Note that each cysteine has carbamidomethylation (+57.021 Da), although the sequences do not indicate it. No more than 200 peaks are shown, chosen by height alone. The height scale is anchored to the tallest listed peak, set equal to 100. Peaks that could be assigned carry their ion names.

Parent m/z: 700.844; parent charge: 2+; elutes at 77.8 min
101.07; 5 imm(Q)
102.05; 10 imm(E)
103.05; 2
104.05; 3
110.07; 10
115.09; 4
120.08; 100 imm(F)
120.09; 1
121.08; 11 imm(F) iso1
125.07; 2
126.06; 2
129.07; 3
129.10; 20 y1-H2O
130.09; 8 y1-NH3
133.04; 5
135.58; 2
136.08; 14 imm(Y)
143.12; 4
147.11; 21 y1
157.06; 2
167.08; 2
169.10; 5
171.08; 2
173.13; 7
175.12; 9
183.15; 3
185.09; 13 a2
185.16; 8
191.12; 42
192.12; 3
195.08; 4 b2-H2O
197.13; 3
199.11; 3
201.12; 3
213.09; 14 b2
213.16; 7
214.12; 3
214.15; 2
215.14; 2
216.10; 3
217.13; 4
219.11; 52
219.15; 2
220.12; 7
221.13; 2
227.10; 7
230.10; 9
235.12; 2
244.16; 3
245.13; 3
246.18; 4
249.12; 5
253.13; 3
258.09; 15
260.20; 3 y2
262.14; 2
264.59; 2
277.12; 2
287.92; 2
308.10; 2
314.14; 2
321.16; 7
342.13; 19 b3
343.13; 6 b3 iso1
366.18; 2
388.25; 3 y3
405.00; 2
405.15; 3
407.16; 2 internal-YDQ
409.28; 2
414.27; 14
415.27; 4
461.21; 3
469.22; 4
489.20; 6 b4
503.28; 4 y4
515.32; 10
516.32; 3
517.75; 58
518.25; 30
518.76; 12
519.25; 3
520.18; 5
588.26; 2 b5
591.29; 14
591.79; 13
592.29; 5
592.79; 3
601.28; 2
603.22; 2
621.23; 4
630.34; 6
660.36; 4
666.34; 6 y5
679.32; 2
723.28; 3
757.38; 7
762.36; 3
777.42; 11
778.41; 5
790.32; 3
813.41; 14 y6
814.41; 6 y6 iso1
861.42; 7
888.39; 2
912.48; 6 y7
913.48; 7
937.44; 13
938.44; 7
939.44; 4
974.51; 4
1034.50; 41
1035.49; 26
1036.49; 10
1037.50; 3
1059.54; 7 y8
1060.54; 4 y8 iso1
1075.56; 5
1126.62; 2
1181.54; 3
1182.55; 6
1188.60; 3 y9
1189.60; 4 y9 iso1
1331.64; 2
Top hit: DPEFVFYDQLK (confidence 99%)
PTMs: none
Molecular formula: C67H93N13O20
Monoisotopic mass: 1399.6660 Da
Matched intensity: 32%
Bond coverage: 9 of 10
Protein's organism: Mus musculus
Stretches of unproven order: D1-P2
Probably co-isolated: AFFPCFDTPAVK/2 at m/z 700.34, with 219.11 = b2 | 246.18 = y2 | 366.18 = b3 | 414.27 = y4 | 630.34 = y6 | 937.44 = y8 | 1034.50 = y9

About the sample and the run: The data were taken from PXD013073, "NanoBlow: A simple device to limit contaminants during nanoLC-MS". Sample: Mus musculus. Recorded for this sample: material: brain tryptic digest; dose: 100 ng peptide injected. The enzyme used for digestion was trypsin. The fragmentation method was HCD, and the measurements were made on Q Exactive.